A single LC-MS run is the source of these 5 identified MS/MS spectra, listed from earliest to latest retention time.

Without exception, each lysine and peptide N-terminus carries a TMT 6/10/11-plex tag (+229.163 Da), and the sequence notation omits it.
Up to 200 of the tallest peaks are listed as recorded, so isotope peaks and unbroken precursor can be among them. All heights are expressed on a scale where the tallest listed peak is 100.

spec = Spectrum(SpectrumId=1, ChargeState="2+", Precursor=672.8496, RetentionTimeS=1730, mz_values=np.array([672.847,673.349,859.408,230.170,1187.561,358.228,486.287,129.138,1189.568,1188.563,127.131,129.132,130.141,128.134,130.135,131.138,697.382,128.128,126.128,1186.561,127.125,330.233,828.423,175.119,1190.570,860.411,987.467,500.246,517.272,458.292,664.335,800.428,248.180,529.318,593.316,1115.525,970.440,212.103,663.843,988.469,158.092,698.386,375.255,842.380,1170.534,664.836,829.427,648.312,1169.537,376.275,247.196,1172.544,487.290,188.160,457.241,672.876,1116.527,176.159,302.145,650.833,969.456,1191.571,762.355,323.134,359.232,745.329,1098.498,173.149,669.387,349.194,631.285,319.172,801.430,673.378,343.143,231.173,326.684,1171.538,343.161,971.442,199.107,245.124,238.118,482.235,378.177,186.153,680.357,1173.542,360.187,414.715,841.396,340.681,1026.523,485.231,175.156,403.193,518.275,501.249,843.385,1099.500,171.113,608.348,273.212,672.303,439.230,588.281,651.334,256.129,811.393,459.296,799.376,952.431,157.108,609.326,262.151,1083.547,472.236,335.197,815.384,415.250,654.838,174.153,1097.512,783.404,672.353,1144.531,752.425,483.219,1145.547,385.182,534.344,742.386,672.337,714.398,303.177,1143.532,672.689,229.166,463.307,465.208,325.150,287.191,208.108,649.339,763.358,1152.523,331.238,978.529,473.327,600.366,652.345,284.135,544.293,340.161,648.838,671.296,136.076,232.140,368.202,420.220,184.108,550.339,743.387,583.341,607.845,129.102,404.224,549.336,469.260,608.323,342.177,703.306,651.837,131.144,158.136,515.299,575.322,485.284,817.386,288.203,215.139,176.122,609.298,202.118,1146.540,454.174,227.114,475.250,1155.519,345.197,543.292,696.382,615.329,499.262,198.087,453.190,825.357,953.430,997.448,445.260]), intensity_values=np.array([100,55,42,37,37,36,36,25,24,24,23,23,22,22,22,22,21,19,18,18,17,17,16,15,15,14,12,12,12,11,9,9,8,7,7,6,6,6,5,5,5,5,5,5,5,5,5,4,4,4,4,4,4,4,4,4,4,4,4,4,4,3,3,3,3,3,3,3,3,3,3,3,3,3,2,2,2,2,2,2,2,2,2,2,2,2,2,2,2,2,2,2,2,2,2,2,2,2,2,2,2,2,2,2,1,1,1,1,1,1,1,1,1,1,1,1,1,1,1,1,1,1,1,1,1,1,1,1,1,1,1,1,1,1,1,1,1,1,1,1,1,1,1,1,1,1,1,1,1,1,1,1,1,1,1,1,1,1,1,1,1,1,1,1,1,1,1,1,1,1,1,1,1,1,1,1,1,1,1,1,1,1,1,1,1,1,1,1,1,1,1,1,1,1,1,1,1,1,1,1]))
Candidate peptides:
#1 QQPNMPTGSR (confidence 0.99)
Order not fixed by the main ion series: none
Marked peaks: 126.128 -> reporter, 127.125 -> reporter, 127.131 -> reporter, 128.128 -> reporter, 128.134 -> reporter, 129.132 -> reporter, 129.138 -> reporter, 130.135 -> reporter, 130.141 -> reporter, 131.138 -> reporter, 131.144 -> reporter, 157.108 -> y1-H2O, 158.092 -> y1-NH3, 171.113 -> internal PT-CO, 175.119 -> y1, 176.122 -> y1 iso1, 184.108 -> internal PN-CO, 199.107 -> internal PT, 212.103 -> internal PN, 230.170 -> tag ion, 231.173 -> tag ion iso1, 238.118 -> internal PTG-H2O, 245.124 -> y2-NH3, 256.129 -> internal PTG, 262.151 -> y2, 302.145 -> y3-NH3, 319.172 -> y3, 330.233 -> a1, 331.238 -> a1 iso1, 340.161 -> internal QPN, 343.143 -> internal PNM, 343.161 -> internal PTGS, 358.228 -> b1, 359.232 -> b1 iso1, 403.193 -> y4-NH3, 420.220 -> y4, 458.292 -> a2, 459.296 -> a2 iso1, 469.260 -> b2-NH3, 485.231 -> y9-H2O^2+, 486.287 -> b2, 487.290 -> b2 iso1, 499.262 -> y5-H2O, 500.246 -> y5-NH3, 501.249 -> y5-NH3 iso1, 517.272 -> y5, 518.275 -> y5 iso1, 583.341 -> b3, 631.285 -> y6-NH3, 648.312 -> y6, 663.843 -> parent-H2O^2+, 664.335 -> parent-NH3^2+, 664.836 -> parent-NH3^2+ iso1, 669.387 -> a4, 672.847 -> parent^2+, 673.349 -> parent^2+ iso1, 680.357 -> b4-NH3, 697.382 -> b4, 698.386 -> b4 iso1, 745.329 -> y7-NH3, 762.355 -> y7, 763.358 -> y7 iso1, 800.428 -> a5, 801.430 -> a5 iso1, 811.393 -> b5-NH3, 828.423 -> b5, 829.427 -> b5 iso1, 841.396 -> y8-H2O, 842.380 -> y8-NH3, 843.385 -> y8-NH3 iso1, 859.408 -> y8, 860.411 -> y8 iso1, 969.456 -> y9-H2O, 970.440 -> y9-NH3, 971.442 -> y9-NH3 iso1, 987.467 -> y9, 988.469 -> y9 iso1, 1026.523 -> b7, 1083.547 -> b8

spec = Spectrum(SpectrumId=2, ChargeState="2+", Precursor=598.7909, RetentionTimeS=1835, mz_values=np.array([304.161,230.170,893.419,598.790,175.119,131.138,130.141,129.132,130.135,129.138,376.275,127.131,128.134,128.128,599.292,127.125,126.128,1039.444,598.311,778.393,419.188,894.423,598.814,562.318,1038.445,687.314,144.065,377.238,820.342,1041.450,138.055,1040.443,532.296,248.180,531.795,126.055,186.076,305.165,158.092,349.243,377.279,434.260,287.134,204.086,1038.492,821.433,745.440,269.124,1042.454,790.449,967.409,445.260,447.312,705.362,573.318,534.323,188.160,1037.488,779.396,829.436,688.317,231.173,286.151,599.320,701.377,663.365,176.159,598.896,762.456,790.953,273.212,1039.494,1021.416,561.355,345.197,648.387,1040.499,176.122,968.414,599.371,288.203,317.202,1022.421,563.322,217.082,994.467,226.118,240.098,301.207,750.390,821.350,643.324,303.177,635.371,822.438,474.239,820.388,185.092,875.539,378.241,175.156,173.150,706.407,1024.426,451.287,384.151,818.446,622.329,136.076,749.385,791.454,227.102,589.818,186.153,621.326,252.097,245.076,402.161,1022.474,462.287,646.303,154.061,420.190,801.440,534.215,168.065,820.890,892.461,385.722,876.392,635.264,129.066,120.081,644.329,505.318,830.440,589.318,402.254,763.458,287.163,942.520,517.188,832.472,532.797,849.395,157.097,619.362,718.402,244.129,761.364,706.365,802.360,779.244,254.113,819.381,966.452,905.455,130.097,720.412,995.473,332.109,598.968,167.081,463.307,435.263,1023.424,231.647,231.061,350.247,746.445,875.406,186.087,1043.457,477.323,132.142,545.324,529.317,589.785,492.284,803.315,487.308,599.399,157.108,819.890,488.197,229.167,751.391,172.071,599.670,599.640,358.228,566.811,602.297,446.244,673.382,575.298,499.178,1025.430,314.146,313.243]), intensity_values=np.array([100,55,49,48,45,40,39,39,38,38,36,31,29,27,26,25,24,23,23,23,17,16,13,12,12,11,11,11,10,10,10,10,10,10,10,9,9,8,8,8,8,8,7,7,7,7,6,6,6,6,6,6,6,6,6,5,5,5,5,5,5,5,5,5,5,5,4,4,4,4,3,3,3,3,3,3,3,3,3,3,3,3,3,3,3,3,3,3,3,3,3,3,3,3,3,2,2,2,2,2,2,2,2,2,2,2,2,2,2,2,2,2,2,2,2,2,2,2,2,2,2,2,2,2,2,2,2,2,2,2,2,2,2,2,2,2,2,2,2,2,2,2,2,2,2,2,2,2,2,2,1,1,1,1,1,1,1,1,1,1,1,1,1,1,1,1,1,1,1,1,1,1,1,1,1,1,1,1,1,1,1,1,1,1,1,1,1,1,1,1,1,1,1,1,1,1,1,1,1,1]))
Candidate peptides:
#1 FGQTDDER (confidence 0.99)
Order not fixed by the main ion series: none
Marked peaks: 120.081 -> imm(F), 126.128 -> reporter, 127.125 -> reporter, 127.131 -> reporter, 128.128 -> reporter, 128.134 -> reporter, 129.132 -> reporter, 129.138 -> reporter, 130.135 -> reporter, 130.141 -> reporter, 131.138 -> reporter, 132.142 -> reporter iso1, 157.108 -> y1-H2O, 158.092 -> y1-NH3, 175.119 -> y1, 176.122 -> y1 iso1, 186.087 -> internal GQ, 217.082 -> internal TD, 230.170 -> tag ion, 231.061 -> internal DD, 231.173 -> tag ion iso1, 245.076 -> internal DE, 286.151 -> y2-H2O, 287.134 -> y2-NH3, 304.161 -> y2, 305.165 -> y2 iso1, 332.109 -> internal TDD, 349.243 -> a1, 350.247 -> a1 iso1, 377.238 -> b1, 378.241 -> b1 iso1, 402.161 -> y3-NH3, 419.188 -> y3, 420.190 -> y3 iso1, 434.260 -> b2, 435.263 -> b2 iso1, 517.188 -> y4-NH3, 534.215 -> y4, 534.323 -> a3, 562.318 -> b3, 563.322 -> b3 iso1, 589.785 -> parent-H2O^2+, 598.790 -> parent^2+, 635.264 -> y5, 635.371 -> a4, 663.365 -> b4, 761.364 -> b5-NH3, 778.393 -> b5, 779.396 -> b5 iso1, 803.315 -> y7-NH3, 820.342 -> y7, 821.350 -> y7 iso1, 875.406 -> b6-H2O, 876.392 -> b6-NH3, 893.419 -> b6, 894.423 -> b6 iso1

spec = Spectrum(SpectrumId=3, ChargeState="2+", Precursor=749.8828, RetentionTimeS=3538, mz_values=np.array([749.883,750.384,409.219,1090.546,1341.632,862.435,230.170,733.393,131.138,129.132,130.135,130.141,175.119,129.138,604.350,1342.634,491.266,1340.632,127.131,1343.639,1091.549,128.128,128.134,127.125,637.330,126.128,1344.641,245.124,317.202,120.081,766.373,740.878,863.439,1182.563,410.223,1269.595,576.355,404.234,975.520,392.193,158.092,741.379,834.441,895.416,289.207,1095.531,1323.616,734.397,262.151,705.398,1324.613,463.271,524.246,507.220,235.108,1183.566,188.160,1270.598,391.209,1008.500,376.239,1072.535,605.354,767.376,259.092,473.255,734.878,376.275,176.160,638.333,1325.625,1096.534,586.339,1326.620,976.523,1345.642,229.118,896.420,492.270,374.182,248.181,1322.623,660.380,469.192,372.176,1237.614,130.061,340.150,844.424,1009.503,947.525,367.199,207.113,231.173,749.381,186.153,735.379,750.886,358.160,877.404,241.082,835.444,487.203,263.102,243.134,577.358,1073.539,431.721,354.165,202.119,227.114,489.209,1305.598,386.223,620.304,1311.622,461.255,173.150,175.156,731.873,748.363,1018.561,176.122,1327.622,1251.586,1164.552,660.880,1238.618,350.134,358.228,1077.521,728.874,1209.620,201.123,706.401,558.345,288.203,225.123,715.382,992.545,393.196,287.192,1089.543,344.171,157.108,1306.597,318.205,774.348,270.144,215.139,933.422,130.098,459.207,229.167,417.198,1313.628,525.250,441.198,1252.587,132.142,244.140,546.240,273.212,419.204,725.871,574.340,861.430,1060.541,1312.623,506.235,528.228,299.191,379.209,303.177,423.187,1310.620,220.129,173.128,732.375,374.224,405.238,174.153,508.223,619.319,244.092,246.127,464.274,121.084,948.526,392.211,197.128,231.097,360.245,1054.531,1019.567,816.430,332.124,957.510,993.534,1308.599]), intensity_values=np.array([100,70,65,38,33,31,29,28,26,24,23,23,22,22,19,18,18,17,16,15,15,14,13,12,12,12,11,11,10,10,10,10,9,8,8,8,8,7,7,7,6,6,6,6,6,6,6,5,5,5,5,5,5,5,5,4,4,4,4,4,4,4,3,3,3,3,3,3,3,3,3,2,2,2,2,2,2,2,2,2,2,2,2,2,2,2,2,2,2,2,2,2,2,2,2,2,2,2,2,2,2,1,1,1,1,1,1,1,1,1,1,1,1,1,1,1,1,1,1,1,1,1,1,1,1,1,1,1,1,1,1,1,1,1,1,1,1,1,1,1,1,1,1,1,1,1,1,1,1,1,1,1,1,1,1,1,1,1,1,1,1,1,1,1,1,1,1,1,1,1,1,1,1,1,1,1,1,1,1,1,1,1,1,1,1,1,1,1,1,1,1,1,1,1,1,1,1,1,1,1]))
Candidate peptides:
#1 SSSIEELDFSR (confidence 0.99)
Order not fixed by the main ion series: none
Marked peaks: 120.081 -> imm(F), 121.084 -> imm(F) iso1, 126.128 -> reporter, 127.125 -> reporter, 127.131 -> reporter, 128.128 -> reporter, 128.134 -> reporter, 129.132 -> reporter, 129.138 -> reporter, 130.135 -> reporter, 130.141 -> reporter, 131.138 -> reporter, 132.142 -> reporter iso1, 157.108 -> y1-H2O, 158.092 -> y1-NH3, 173.128 -> internal SI-CO, 175.119 -> y1, 176.122 -> y1 iso1, 201.123 -> internal SI, 207.113 -> internal FS-CO, 215.139 -> internal IE-CO, 225.123 -> internal IE-H2O, 229.118 -> internal LD, 230.170 -> tag ion, 231.097 -> internal EE-CO, 231.173 -> tag ion iso1, 235.108 -> internal FS, 241.082 -> internal EE-H2O, 243.134 -> internal IE, 244.140 -> y2-H2O, 245.124 -> y2-NH3, 246.127 -> y2-NH3 iso1, 259.092 -> internal EE, 262.151 -> y2, 263.102 -> internal DF, 289.207 -> a1, 317.202 -> b1, 318.205 -> b1 iso1, 332.124 -> internal DFS-H2O, 340.150 -> internal ELD-H2O, 350.134 -> internal DFS, 354.165 -> internal IEE-H2O, 358.160 -> internal ELD, 372.176 -> internal IEE, 376.239 -> a2, 386.223 -> b2-H2O, 391.209 -> y3-H2O, 392.193 -> y3-NH3, 392.211 -> y3-H2O iso1, 393.196 -> y3-NH3 iso1, 404.234 -> b2, 405.238 -> b2 iso1, 409.219 -> y3, 410.223 -> y3 iso1, 417.198 -> internal SSIE, 459.207 -> internal SIEE, 463.271 -> a3, 464.274 -> a3 iso1, 473.255 -> b3-H2O, 487.203 -> internal EELD, 491.266 -> b3, 492.270 -> b3 iso1, 506.235 -> y4-H2O, 507.220 -> y4-NH3, 508.223 -> y4-NH3 iso1, 524.246 -> y4, 525.250 -> y4 iso1, 576.355 -> a4, 577.358 -> a4 iso1, 586.339 -> b4-H2O, 604.350 -> b4, 605.354 -> b4 iso1, 619.319 -> y5-H2O, 620.304 -> y5-NH3, 637.330 -> y5, 638.333 -> y5 iso1, 705.398 -> a5, 706.401 -> a5 iso1, 715.382 -> b5-H2O, 733.393 -> b5, 734.397 -> b5 iso1, 740.878 -> parent-H2O^2+, 741.379 -> parent-H2O^2+ iso1, 749.883 -> parent^2+, 750.384 -> parent^2+ iso1, 750.886 -> parent^2+ iso2, 766.373 -> y6, 767.376 -> y6 iso1, 834.441 -> a6, 835.444 -> a6 iso1, 844.424 -> b6-H2O, 862.435 -> b6, 863.439 -> b6 iso1, 877.404 -> y7-H2O, 895.416 -> y7, 896.420 -> y7 iso1, 947.525 -> a7, 948.526 -> a7 iso1, 957.510 -> b7-H2O, 975.520 -> b7, 976.523 -> b7 iso1, 1008.500 -> y8, 1009.503 -> y8 iso1, 1072.535 -> b8-H2O, 1073.539 -> b8-H2O iso1, 1077.521 -> y9-H2O, 1090.546 -> b8, 1091.549 -> b8 iso1, 1095.531 -> y9, 1096.534 -> y9 iso1, 1164.552 -> y10-H2O, 1182.563 -> y10, 1183.566 -> y10 iso1, 1209.620 -> a9, 1237.614 -> b9, 1238.618 -> b9 iso1

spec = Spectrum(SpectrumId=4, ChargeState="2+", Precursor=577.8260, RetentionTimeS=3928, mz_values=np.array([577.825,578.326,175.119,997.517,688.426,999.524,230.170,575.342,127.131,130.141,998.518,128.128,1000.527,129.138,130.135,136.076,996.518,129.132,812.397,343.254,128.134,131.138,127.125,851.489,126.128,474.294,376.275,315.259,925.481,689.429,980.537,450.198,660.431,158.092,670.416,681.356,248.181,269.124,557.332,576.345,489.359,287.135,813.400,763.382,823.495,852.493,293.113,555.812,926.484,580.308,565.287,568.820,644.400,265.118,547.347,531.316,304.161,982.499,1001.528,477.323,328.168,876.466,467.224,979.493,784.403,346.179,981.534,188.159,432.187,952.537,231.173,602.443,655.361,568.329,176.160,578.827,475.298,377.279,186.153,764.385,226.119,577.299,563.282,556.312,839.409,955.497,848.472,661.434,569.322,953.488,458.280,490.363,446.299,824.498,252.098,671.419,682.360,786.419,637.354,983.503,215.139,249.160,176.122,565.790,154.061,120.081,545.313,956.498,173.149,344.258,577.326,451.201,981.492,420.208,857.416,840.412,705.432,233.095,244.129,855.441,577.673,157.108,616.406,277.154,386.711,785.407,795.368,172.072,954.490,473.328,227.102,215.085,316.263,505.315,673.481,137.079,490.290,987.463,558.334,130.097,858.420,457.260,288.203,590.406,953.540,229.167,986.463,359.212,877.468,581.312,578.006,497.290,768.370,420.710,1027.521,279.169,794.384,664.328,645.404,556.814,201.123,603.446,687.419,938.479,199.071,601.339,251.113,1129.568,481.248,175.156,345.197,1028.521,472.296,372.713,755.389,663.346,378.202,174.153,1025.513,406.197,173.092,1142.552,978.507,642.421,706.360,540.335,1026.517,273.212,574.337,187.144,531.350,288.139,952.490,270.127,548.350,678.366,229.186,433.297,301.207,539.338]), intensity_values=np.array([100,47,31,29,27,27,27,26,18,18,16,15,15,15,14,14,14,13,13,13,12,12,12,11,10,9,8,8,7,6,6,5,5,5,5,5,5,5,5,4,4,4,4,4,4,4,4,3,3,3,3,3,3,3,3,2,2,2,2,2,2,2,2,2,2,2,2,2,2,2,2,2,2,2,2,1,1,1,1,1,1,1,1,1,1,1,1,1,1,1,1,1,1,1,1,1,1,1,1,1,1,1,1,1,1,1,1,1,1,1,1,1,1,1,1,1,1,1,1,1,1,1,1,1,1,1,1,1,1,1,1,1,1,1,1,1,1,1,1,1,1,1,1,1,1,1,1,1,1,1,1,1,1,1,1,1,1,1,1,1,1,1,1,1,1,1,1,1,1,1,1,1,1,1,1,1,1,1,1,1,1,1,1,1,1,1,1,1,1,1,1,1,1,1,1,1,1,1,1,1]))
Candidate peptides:
#1 LMTLYER (confidence 0.99)
Order not fixed by the main ion series: none
Marked peaks: 126.128 -> reporter, 127.125 -> reporter, 127.131 -> reporter, 128.128 -> reporter, 128.134 -> reporter, 129.132 -> reporter, 129.138 -> reporter, 130.135 -> reporter, 130.141 -> reporter, 131.138 -> reporter, 136.076 -> imm(Y), 137.079 -> imm(Y) iso1, 157.108 -> y1-H2O, 158.092 -> y1-NH3, 175.119 -> y1, 176.122 -> y1 iso1, 187.144 -> internal TL-CO, 215.085 -> internal MT-H2O, 215.139 -> internal TL, 230.170 -> tag ion, 231.173 -> tag ion iso1, 233.095 -> internal MT, 249.160 -> internal LY-CO, 265.118 -> internal YE-CO, 277.154 -> internal LY, 287.135 -> y2-NH3, 288.139 -> y2-NH3 iso1, 293.113 -> internal YE, 304.161 -> y2, 315.259 -> a1, 316.263 -> a1 iso1, 328.168 -> internal MTL-H2O, 343.254 -> b1, 344.258 -> b1 iso1, 346.179 -> internal MTL, 378.202 -> internal TLY, 406.197 -> internal LYE, 446.299 -> a2, 450.198 -> y3-NH3, 451.201 -> y3-NH3 iso1, 467.224 -> y3, 474.294 -> b2, 475.298 -> b2 iso1, 547.347 -> a3, 548.350 -> a3 iso1, 557.332 -> b3-H2O, 558.334 -> b3-H2O iso1, 563.282 -> y4-NH3, 568.820 -> parent-H2O^2+, 569.322 -> parent-H2O^2+ iso1, 575.342 -> b3, 576.345 -> b3 iso1, 577.825 -> parent^2+, 578.326 -> parent^2+ iso1, 578.827 -> parent^2+ iso2, 580.308 -> y4, 581.312 -> y4 iso1, 660.431 -> a4, 661.434 -> a4 iso1, 663.346 -> y5-H2O, 664.328 -> y5-NH3, 670.416 -> b4-H2O, 671.419 -> b4-H2O iso1, 681.356 -> y5, 682.360 -> y5 iso1, 688.426 -> b4, 689.429 -> b4 iso1, 794.384 -> y6-H2O, 795.368 -> y6-NH3, 812.397 -> y6, 813.400 -> y6 iso1, 823.495 -> a5, 824.498 -> a5 iso1, 851.489 -> b5, 852.493 -> b5 iso1, 952.537 -> a6, 953.540 -> a6 iso1, 980.537 -> b6, 981.534 -> b6 iso1

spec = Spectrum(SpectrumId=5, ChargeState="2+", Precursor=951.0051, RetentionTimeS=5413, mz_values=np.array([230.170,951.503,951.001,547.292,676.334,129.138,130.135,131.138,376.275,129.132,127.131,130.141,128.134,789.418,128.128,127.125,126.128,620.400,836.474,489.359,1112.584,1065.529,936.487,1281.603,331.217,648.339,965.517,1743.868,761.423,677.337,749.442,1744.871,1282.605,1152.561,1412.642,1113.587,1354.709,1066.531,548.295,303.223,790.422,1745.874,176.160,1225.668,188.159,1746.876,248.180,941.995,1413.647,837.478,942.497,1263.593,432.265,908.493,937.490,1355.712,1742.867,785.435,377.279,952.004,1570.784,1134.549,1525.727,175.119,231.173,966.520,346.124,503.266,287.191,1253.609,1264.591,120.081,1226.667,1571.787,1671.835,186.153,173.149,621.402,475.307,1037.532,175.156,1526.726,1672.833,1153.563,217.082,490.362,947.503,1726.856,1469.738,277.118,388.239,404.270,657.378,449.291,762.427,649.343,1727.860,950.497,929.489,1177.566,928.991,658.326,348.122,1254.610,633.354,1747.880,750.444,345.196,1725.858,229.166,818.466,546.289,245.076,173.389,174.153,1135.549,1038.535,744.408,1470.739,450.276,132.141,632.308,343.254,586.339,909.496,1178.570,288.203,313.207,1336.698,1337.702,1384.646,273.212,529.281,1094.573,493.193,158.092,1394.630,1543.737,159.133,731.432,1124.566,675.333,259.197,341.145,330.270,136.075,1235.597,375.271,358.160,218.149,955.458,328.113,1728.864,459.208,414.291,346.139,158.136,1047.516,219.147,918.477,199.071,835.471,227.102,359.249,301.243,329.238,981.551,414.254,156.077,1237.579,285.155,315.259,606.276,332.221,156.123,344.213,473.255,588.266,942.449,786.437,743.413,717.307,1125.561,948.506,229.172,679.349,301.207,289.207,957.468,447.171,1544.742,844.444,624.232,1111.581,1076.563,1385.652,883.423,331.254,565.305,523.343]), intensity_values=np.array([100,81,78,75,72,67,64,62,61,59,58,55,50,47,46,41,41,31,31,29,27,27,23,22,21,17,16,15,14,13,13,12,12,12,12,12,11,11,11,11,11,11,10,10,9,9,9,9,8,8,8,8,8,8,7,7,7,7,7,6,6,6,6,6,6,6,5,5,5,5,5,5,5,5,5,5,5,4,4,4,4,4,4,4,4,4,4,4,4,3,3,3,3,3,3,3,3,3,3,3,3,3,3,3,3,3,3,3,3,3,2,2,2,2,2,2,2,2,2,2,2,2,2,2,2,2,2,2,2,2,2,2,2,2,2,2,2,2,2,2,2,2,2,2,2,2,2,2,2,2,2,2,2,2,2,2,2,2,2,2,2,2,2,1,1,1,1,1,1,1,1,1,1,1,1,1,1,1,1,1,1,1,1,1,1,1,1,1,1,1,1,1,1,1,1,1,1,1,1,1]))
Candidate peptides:
#1 TTDEIFESEMLK (confidence 0.99)
Order not fixed by the main ion series: none
Marked peaks: 120.081 -> imm(F), 126.128 -> reporter, 127.125 -> reporter, 127.131 -> reporter, 128.128 -> reporter, 128.134 -> reporter, 129.132 -> reporter, 129.138 -> reporter, 130.135 -> reporter, 130.141 -> reporter, 131.138 -> reporter, 132.141 -> reporter iso1, 199.071 -> internal TD-H2O, 217.082 -> internal TD, 230.170 -> tag ion, 231.173 -> tag ion iso1, 245.076 -> internal DE, 277.118 -> internal FE, 303.223 -> a1, 328.113 -> internal TDE-H2O, 331.217 -> b1, 332.221 -> b1 iso1, 346.124 -> internal TDE, 348.122 -> internal SEM, 358.160 -> internal DEI, 359.249 -> y1-NH3, 376.275 -> y1, 377.279 -> y1 iso1, 404.270 -> a2, 414.254 -> b2-H2O, 432.265 -> b2, 459.208 -> internal TDEI, 489.359 -> y2, 490.362 -> y2 iso1, 493.193 -> internal FESE, 529.281 -> b3-H2O, 547.292 -> b3, 548.295 -> b3 iso1, 620.400 -> y3, 621.402 -> y3 iso1, 648.339 -> a4, 649.343 -> a4 iso1, 658.326 -> b4-H2O, 676.334 -> b4, 677.337 -> b4 iso1, 731.432 -> y4-H2O, 749.442 -> y4, 750.444 -> y4 iso1, 761.423 -> a5, 762.427 -> a5 iso1, 789.418 -> b5, 790.422 -> b5 iso1, 818.466 -> y5-H2O, 836.474 -> y5, 837.478 -> y5 iso1, 908.493 -> a6, 909.496 -> a6 iso1, 918.477 -> b6-H2O, 936.487 -> b6, 937.490 -> b6 iso1, 941.995 -> parent-H2O^2+, 942.497 -> parent-H2O^2+ iso1, 947.503 -> y6-H2O, 948.506 -> y6-H2O iso1, 951.001 -> parent^2+, 951.503 -> parent^2+ iso1, 952.004 -> parent^2+ iso2, 965.517 -> y6, 966.520 -> y6 iso1, 1037.532 -> a7, 1038.535 -> a7 iso1, 1047.516 -> b7-H2O, 1065.529 -> b7, 1066.531 -> b7 iso1, 1094.573 -> y7-H2O, 1112.584 -> y7, 1113.587 -> y7 iso1, 1124.566 -> a8, 1125.561 -> a8 iso1, 1134.549 -> b8-H2O, 1135.549 -> b8-H2O iso1, 1152.561 -> b8, 1153.563 -> b8 iso1, 1225.668 -> y8, 1226.667 -> y8 iso1, 1253.609 -> a9, 1254.610 -> a9 iso1, 1263.593 -> b9-H2O, 1264.591 -> b9-H2O iso1, 1281.603 -> b9, 1282.605 -> b9 iso1, 1336.698 -> y9-H2O, 1337.702 -> y9-H2O iso1, 1354.709 -> y9, 1355.712 -> y9 iso1, 1384.646 -> a10, 1385.652 -> a10 iso1, 1394.630 -> b10-H2O, 1412.642 -> b10, 1413.647 -> b10 iso1, 1469.738 -> y10, 1470.739 -> y10 iso1, 1525.727 -> b11, 1526.726 -> b11 iso1, 1570.784 -> y11, 1571.787 -> y11 iso1

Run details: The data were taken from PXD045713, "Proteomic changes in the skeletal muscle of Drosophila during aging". Sample species: Drosophila melanogaster. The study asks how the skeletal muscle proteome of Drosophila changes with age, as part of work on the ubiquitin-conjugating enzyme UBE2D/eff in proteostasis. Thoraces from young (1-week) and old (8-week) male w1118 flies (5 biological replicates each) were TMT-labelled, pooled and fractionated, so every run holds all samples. Sample details: run type: fraction series; strain: w1118; material: thorax (skeletal muscle), male; mixed conditions: age 1 week and 8 weeks; fraction: 7. The enzyme used for digestion was trypsin. Which instrument and fragmentation? Orbitrap Fusion and HCD.